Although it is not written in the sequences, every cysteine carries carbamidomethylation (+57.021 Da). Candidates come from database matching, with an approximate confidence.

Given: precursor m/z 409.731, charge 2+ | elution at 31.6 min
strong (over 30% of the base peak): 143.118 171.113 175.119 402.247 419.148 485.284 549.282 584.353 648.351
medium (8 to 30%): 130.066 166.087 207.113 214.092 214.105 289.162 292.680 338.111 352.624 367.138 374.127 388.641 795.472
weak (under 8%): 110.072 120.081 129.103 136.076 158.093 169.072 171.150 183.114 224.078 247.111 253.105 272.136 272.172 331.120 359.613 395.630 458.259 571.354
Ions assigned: 175.119 y1, 289.162 y2, 402.247 y3, 549.282 y4, 648.351 y5, 171.113 b2, 158.093 y1-NH3, 272.136 y2-NH3, 485.284 y4-CH4SO, 584.353 y5-CH4SO, 143.118 a2, 247.111 internal VM[Oxidation]
Top candidate: AVVM[Oxidation]LNR (prob. 99%)
Share of listed intensity explained: 60%
Backbone bonds with an ion: 5 of 6
Protein's organism: Homo sapiens
Neutral mass: 817.447 Da
Stretches of unproven order: A1-V2

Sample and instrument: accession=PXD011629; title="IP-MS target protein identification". Conditions of this sample: material: SDS-PAGE gel band of immunoprecipitate; treatment: immunoprecipitation with monoclonal antibody; extract: antibody pull-down, in-gel digest. Proteins were subjected to digestion with trypsin. Acquired with HCD fragmentation.